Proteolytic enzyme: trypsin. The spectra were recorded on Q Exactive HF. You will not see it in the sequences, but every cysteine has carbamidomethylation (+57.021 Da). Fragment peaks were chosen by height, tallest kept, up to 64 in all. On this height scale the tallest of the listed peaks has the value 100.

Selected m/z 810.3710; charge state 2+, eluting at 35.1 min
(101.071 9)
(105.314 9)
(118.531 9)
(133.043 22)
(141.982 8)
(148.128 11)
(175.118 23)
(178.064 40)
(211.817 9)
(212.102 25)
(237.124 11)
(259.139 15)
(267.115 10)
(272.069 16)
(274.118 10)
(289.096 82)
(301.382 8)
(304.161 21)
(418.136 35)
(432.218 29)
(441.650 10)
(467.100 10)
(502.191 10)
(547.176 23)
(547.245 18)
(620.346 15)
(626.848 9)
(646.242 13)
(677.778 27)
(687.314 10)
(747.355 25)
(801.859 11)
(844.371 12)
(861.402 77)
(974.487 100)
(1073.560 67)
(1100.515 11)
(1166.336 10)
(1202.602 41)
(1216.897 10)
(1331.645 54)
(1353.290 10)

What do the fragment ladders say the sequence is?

Precursor: m/z 810.3710; charge: 2+; neutral mass: 1618.727 Da.

y ions: C-terminus first, starting mass water plus a proton (19.018):
y1 175.118: +156.100 = R
y2 304.161: +129.043 = E
y3 432.218: +128.057 = Q
y4 547.245: +115.027 = D
y6 747.355: +200.110 = a mass that would fit L/I + S, or T + V
y7 861.402: +114.047 = N
y8 974.487: +113.085 = L/I
y9 1073.560: +99.073 = V
y10 1202.602: +129.042 = E
y11 1331.645: +129.043 = E
Taking the last y ion from MH+ leaves 288.09 = a mass that would fit C(+57.02) + Q

b series, reading in from the N-terminus, initial value a proton (1.007):
b2 289.096: +288.089 = a mass that would fit C(+57.02) + Q
b3 418.136: +129.040 = E
b4 547.176: +129.040 = E
b5 646.242: +99.066 = V

From these steps alone: <gap 288.089>EEVLN<gap 200.110>DQER. Each L may be isoleucine.

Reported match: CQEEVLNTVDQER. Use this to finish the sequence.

C(+57.02)Q weighs 288.089, for the gap of 288.089.
TV weighs 200.116, for the gap of 200.110.
Calculated mass 1618.726 Da; observed 1618.727 Da.

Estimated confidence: secure
Fragment assignments:
101.071 Q immonium
133.043 a1+
175.118 y1+
272.069 b2-NH3+
289.096 b2+
304.161 y2+
418.136 b3+
432.218 y3+
547.176 b4+
547.245 y4+
646.242 b5+
747.355 y6+
801.859 parent-NH3++
844.371 y7-NH3+
861.402 y7+
974.487 y8+
1073.560 y9+
1202.602 y10+
1331.645 y11+